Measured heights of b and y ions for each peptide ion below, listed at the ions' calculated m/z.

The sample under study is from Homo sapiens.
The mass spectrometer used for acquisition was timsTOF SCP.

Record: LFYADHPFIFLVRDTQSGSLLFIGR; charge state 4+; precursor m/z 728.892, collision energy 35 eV
232.140:82 y2
261.160:39 b2
303.192:90 y5(2+)
345.224:100 y3
492.293:50 y4
605.377:92 y5
718.461:26 y6
747.346:62 b6
805.493:28 y7
831.470:89 y15(2+)
905.005:36 y16(2+)
949.547:33 y9
982.507:42 b16(2+)
991.467:29 b8
1083.607:52 y19(2+)
1098.050:64 b19(2+)

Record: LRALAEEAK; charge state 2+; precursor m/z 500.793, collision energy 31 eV
270.192:31 b2
341.230:40 b3
347.193:58 y3
454.314:54 b4
525.351:91 b5
547.272:23 y5
654.393:100 b6
731.393:36 y7
783.436:72 b7
854.473:43 b8

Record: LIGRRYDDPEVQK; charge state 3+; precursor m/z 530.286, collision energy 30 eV
275.171:34 y2
374.240:27 y3
380.235:50 b6(2+)
437.748:4 b7(2+)
440.298:45 b4
495.262:99 b8(2+)
503.282:27 y4
543.788:25 b9(2+)
600.335:24 y5
608.309:100 b10(2+)
657.844:7 b11(2+)
681.842:52 y11(2+)
715.362:19 y6
721.873:26 b12(2+)
830.389:15 y7
989.516:35 b8
993.452:50 y8

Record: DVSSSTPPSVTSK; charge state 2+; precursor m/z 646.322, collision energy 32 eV
476.199:76 b5
618.346:100 y6
715.398:66 y7
816.446:92 y8
903.478:27 y9
1077.542:49 y11

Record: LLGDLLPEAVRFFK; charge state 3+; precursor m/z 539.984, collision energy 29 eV
399.224:73 b4
497.279:79 y8(2+)
512.308:57 b5
553.821:100 y9(2+)
597.351:45 y4
696.388:64 y12(2+)
696.419:32 y5
752.930:77 y13(2+)
993.552:58 y8

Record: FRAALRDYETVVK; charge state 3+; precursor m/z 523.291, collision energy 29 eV
358.222:60 b6(2+)
415.735:100 b7(2+)
446.251:51 b4
497.267:78 b8(2+)
559.335:64 b5
561.788:79 b9(2+)
612.312:69 b10(2+)
632.848:58 y11(2+)
661.846:59 b11(2+)
710.899:39 y12(2+)
711.380:78 b12(2+)
738.403:57 y6

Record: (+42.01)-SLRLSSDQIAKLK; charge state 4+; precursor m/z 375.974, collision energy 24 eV
260.197:69 y2
343.695:100 b6(2+)
388.292:92 y3
399.235:6 b3
401.209:94 b7(2+)
459.329:99 y4
599.351:47 b5
700.472:99 y6
801.410:33 b7
815.499:77 y7

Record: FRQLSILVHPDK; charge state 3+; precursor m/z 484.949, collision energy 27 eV
248.629:58 y4(2+)
262.140:37 y2
304.177:19 b2
316.679:48 b5(2+)
354.706:49 y6(2+)
359.193:100 y3
373.221:37 b6(2+)
411.248:34 y7(2+)
432.235:39 b3
496.251:69 y4
545.319:33 b4
547.827:49 b9(2+)
595.320:35 y5
596.353:13 b10(2+)
632.352:45 b5
653.867:40 b11(2+)
708.404:70 y6
745.436:91 b6
821.488:39 y7
858.520:20 b7
908.520:38 y8
957.588:14 b8

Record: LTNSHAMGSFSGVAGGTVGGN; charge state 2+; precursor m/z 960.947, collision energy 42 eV
346.172:37 y4
447.220:28 y5
504.241:42 y6
553.273:24 b5
561.263:100 y7
624.310:31 b6
632.300:27 y8
731.368:33 y9
755.350:39 b7
788.390:34 y10
875.422:38 y11
1046.472:11 b10
1109.522:22 y13
1166.544:30 y14
1289.594:36 b13
1360.631:29 b14

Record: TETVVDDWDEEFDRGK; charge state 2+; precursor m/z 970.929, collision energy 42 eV
332.145:100 b3
360.235:69 y3
530.282:64 b5
622.331:50 y5
645.309:36 b6
751.373:17 y6
880.416:59 y7
995.443:52 y8
1181.522:33 y9

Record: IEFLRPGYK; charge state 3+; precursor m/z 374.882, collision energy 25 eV
310.176:89 y2
367.198:69 y3
367.221:100 y6(2+)
464.250:60 y4
620.352:49 y5
733.436:82 y6

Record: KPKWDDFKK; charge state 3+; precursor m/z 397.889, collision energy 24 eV
275.208:45 y2
419.708:50 y6(2+)
422.276:26 y3
459.229:35 b7(2+)
483.756:57 y7(2+)
523.277:50 b8(2+)
532.282:100 y8(2+)
537.303:25 y4
652.330:46 y5
655.356:15 b5
770.383:20 b6
838.409:31 y6
917.452:29 b7
966.504:31 y7

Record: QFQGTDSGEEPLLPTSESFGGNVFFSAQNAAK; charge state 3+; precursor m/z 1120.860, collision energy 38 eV
403.230:47 y4
404.193:40 b3
531.289:59 y5
562.262:40 b5
602.326:100 y6
655.828:54 y13(2+)
689.358:53 y7
729.362:76 y14(2+)
772.878:68 y15(2+)
836.426:24 y8
950.385:16 b9
979.966:80 y19(2+)
983.495:37 y9
1079.428:53 b10
1141.576:33 y22(2+)
1310.649:40 y13
1402.649:62 b13
1616.757:6 y31(2+)

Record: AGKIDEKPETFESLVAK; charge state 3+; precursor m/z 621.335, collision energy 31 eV
370.245:68 b4
447.750:69 y8(2+)
484.756:67 b9(2+)
485.272:100 b5
517.334:48 y5
560.798:54 y10(2+)
608.814:75 b11(2+)
624.845:89 y11(2+)
646.377:46 y6
746.880:73 y13(2+)
793.445:46 y7
803.422:48 y14(2+)
867.470:50 y15(2+)
894.493:35 y8
1023.536:40 y9
1345.663:35 b12